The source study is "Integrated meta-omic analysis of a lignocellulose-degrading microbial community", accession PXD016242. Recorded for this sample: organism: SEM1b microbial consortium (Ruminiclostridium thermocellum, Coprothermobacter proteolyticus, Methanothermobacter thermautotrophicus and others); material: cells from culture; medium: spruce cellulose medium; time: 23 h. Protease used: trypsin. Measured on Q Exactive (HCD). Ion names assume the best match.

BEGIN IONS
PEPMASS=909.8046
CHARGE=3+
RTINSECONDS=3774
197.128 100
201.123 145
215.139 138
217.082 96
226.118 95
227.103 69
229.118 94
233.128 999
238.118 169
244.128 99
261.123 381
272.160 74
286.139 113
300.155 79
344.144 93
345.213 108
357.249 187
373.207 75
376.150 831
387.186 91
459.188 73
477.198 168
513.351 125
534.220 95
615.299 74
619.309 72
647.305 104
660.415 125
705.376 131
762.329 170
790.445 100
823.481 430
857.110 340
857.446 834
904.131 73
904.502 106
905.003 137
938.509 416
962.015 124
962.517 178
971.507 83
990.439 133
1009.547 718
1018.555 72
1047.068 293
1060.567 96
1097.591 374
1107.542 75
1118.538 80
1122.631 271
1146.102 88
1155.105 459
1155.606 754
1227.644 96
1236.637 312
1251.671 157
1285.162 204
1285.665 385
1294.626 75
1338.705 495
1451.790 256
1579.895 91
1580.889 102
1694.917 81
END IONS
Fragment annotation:
- int. LS, 201.123
- int. DT, 217.082
- int. LD, 229.118
- int. PY-28, 233.128
- b3-18, 238.118
- int. DK, 244.128
- int. PY, 261.123
- int. TGL, 272.160
- int. GLD, 286.139
- int. IAD, 300.155
- int. DLD, 344.144
- y3, 357.249
- int. PYD, 376.150
- int. DTGL, 387.186
- int. TPYD, 477.198
- y4, 513.351
- b5, 534.220
- int. PYDTGL, 647.305
- y5, 660.415
- y13^2+, 790.445
- y6, 823.481
- y22^3+, 857.110
- y22^3+ isotope, 857.446
- precursor-17^3+, 904.131
- y15^2+, 904.502
- y15^2+ isotope, 905.003
- y7, 938.509
- y16^2+, 962.015
- y16^2+ isotope, 962.517
- y8, 1009.547
- y17^2+, 1018.555
- y18^2+, 1047.068
- y19^2+, 1097.591
- y9, 1122.631
- y20-18^2+, 1146.102
- y20^2+, 1155.105
- y20^2+ isotope, 1155.606
- y21^2+, 1236.637
- y10, 1251.671
- y22^2+, 1285.162
- y22^2+ isotope, 1285.665
- y11, 1338.705
- y12, 1451.790
- y13, 1579.895
- y13 isotope, 1580.889
- y14, 1694.917
Leading candidate: GTPYDTGLDLDKLSEIADYFRPLK
Certainty: confident
Mods: none | Formula: C124H191N29O40 | Mass error: +4.3 ppm | Explained intensity: 87% | Protein's organism: Acetivibrio thermocellus | Neutral mass: 2726.392 Da | Stretches of unproven order: G1-T2, P22-K24